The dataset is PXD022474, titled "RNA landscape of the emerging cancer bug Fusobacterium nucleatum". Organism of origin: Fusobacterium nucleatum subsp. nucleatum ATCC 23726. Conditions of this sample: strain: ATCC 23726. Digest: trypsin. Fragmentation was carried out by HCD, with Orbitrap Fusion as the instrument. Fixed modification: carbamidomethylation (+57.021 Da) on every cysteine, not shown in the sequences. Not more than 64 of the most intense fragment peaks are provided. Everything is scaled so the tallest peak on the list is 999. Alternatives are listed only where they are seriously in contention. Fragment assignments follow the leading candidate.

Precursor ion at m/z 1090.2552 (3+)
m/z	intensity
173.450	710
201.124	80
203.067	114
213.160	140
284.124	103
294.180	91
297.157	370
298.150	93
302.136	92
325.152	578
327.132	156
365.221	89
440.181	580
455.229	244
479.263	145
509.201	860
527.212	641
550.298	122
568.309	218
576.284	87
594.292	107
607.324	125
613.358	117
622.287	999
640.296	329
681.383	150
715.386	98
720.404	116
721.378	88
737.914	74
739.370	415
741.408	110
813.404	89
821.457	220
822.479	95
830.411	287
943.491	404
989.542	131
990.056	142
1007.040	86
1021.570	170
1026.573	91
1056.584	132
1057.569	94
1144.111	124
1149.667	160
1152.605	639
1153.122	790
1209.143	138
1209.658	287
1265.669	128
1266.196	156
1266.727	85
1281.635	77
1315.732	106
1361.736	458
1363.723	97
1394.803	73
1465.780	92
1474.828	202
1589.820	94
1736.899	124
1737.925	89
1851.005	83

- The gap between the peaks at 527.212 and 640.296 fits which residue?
  Subtraction gives 113.084, which matches the residue mass of leucine or isoleucine (L/I) (113.084).

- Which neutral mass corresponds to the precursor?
  The calculation (m/z − 1.00728) × 3 returns 3267.744 Da.

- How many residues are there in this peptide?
  29 residues.

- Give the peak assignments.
  294.180,y2 +FK
365.221,y3 +A
479.263,y4 +N
607.324,y5 +Q
720.404,y6 +L
821.457,y7 +T
1021.570,y9 +SI
1149.667,y10 +K
1361.736,y12 +PD
681.383,y12(2+)
1474.828,y13 +L
737.914,y13(2+)
1736.899,y15 +FD
989.542,y17(2+) +KL
1152.605,y20(2+) +PND
1209.143,y21(2+) +I
325.152,b3 +(pyro)-QNV
440.181,b4 +D
527.212,b5 +S
640.296,b6 +L
739.370,b7 +V
1144.111,y20-17(2+)
509.201,b5-18
622.287,b6-18
1266.196,b23-18(2+)
297.157,a3
201.124,internal SL
203.067,internal DS
213.160,internal LV
284.124,internal VDS-18
302.136,internal VDS
327.132,internal PND
455.229,internal PNDK
568.309,internal PNDKL

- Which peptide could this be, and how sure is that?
  #1 (pyro)-QNVDSLVIIPNDKLFDLPDKSITLQNAFK	99%

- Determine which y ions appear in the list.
  y2, y3, y4, y5, y6, y7, y9, y10, y12, y13, y15, y17, y20 and y21.